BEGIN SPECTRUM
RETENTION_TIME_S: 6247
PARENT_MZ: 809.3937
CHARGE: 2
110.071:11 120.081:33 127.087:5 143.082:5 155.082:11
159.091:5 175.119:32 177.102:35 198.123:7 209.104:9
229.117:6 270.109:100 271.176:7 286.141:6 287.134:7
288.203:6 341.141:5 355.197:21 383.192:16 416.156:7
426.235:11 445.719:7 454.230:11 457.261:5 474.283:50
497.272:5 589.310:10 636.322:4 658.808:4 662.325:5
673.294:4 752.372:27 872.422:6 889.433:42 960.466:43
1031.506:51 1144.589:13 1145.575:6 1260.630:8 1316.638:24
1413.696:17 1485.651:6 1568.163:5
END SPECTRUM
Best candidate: GFPGDLAAHYDWLR
Chance of being right: 99%
Calculated monoisotopic mass: 1616.7736 Da
Share of listed intensity explained: 84%
Backbone bonds with an ion: 11 of 13
Fragment assignments: 270.11 is int PGD, 1031.51 is y_8, 474.28 is y_3, 960.47 is y_7, 889.43 is y_6, 177.10 is a_2, 120.08 is Imm-F, 175.12 is y_1, 752.37 is y_5, 1316.64 is y_11, 1413.70 is y_12, 383.19 is int PGDL, 1144.59 is y_9, 110.07 is Imm-H, 454.23 is int PGDLA, 155.08 is int PG, 589.31 is y_4, 209.10 is int AH, 416.16 is int HYD, 271.18 is y_2-NH3, 288.20 is y_2, 286.14 is int GDL, 229.12 is int DL, 143.08 is int AA, 457.26 is y_3-NH3, 159.09 is Imm-W, 127.09 is int PG-CO

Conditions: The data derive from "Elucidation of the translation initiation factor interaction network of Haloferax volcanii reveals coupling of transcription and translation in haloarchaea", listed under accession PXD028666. Biological source: Haloferax volcanii. Experimental condition: material: cytoplasmic extract, nickel affinity eluate; extract: His6-tag co-affinity isolation, tryptic digest. Proteins were cut into peptides with trypsin. Instrument = LTQ Orbitrap Velos; fragmentation = HCD.